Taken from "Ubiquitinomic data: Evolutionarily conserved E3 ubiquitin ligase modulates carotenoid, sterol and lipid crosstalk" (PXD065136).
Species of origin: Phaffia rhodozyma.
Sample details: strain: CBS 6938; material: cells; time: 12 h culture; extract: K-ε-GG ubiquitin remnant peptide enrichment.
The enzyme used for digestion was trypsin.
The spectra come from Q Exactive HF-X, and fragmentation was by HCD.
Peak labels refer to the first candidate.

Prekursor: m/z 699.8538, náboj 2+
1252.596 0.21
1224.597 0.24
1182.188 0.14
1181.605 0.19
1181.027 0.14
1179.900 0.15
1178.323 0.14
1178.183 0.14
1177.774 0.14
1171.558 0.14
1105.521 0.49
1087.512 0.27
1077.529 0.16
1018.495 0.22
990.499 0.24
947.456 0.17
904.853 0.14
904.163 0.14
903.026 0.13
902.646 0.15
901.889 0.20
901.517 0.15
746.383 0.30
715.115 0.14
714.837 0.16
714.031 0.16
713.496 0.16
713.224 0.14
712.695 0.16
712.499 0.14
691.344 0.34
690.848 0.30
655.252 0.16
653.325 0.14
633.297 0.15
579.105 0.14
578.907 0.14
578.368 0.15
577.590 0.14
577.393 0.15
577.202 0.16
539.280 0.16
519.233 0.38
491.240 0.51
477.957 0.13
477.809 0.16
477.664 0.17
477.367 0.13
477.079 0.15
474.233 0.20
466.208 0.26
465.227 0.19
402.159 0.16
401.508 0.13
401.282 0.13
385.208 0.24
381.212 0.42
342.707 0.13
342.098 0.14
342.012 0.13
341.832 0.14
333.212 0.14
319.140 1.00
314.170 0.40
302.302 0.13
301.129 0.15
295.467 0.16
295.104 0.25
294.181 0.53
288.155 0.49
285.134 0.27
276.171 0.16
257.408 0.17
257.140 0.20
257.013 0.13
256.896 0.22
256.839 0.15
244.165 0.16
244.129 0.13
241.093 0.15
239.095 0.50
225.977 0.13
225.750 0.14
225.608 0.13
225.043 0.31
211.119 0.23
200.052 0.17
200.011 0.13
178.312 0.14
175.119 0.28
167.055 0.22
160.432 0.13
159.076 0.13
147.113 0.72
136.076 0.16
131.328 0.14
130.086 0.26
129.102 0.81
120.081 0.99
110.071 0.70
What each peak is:
  120.08 imm(F)
  129.10 y1-H2O
  130.09 y1-NH3
  147.11 y1
  211.12 b2-NH3
  276.17 y2-H2O
  294.18 y2
  381.21 y3
  465.23 b8-H2O^2
  474.23 b8^2
  539.28 y5
  633.30 b5
  653.33 y6
  690.85 prec-H2O^2
  691.34 prec-NH3^2
  746.38 b6
  947.46 b8
  990.50 a9
  1018.50 b9
  1077.53 a10
  1087.51 b10-H2O
  1105.52 b10
  1171.56 y10
  1224.60 a11
  1252.60 b11
Best hit: ARFEEINSASFK (confident)
PTMs: none
Molecular formula: C62H95N17O20
Monoisotopic mass: 1397.6939 Da
Precursor error: -0.6 ppm
Backbone bonds with an ion: 8 of 11
Protein: non-chaperonin molecular chaperone ATPase (A0A0F7ST05)
Protein's organism: Phaffia rhodozyma
Observed mass: 1397.693 Da
Residues the ladder does not order: A1-R2, F3-E5